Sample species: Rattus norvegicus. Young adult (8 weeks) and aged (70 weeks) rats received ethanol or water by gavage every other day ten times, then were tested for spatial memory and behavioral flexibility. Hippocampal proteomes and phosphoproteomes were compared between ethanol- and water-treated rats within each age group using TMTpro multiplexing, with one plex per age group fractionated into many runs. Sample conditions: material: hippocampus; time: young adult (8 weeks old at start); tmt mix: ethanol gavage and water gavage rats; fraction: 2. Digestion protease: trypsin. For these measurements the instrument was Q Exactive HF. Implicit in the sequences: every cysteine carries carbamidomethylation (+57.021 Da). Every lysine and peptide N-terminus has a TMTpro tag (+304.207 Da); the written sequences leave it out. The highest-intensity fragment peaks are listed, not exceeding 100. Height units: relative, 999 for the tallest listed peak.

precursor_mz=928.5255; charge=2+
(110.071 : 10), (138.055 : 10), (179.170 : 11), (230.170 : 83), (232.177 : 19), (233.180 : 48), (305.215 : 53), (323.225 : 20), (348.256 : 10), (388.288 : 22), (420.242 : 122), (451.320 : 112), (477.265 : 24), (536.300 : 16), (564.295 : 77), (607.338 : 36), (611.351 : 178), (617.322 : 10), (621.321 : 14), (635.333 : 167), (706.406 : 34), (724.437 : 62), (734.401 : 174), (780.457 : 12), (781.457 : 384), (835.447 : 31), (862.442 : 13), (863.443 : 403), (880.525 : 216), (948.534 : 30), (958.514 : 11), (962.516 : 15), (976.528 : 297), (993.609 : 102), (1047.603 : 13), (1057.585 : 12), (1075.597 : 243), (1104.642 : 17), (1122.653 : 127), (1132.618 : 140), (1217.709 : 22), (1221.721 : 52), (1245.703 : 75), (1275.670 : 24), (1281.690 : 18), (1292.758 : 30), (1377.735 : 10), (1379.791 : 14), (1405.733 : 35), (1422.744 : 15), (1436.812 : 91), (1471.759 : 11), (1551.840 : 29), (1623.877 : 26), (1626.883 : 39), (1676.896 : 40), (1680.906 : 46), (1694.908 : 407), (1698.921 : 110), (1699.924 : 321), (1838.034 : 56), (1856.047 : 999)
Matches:
1. DGSAVEIVGLCK (99%)
PTMs: only the fixed ones
Chemical formula: C68[13C]14H140N16[15N]4O25S
Monoisotopic mass: 1855.0370 Da
Precursor error: -0.3 ppm
Share of listed intensity explained: 76%
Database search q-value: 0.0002
Protein: Glycogen debranching enzyme (Agl, A6HVA9)
Location: 1280-1291
Residues whose order the peaks leave open: none
Marked peaks: 451.320 (y(1)), 611.351 (y(2)), 724.437 (y(3)), 781.457 (y(4)), 880.525 (y(5)), 993.609 (y(6)), 1122.653 (y(7)), 1221.721 (y(8)), 1292.758 (y(9)), 1379.791 (y(10)), 1436.812 (y(11)), 420.242 (b(1)), 477.265 (b(2)), 564.295 (b(3)), 635.333 (b(4)), 734.401 (b(5)), 863.443 (b(6)), 976.528 (b(7)), 1075.597 (b(8)), 1132.618 (b(9)), 1245.703 (b(10)), 1405.733 (b(11)), 1104.642 (y(7)-H2O), 617.322 (b(4)-H2O), 958.514 (b(7)-H2O), 1057.585 (b(8)-H2O), 536.300 (a(3)), 607.338 (a(4)), 706.406 (a(5)), 835.447 (a(6)), 948.534 (a(7)), 1047.603 (a(8)), 1217.709 (a(10)), 1377.735 (a(11)), 1856.047 (parent), 305.215 (tag ion)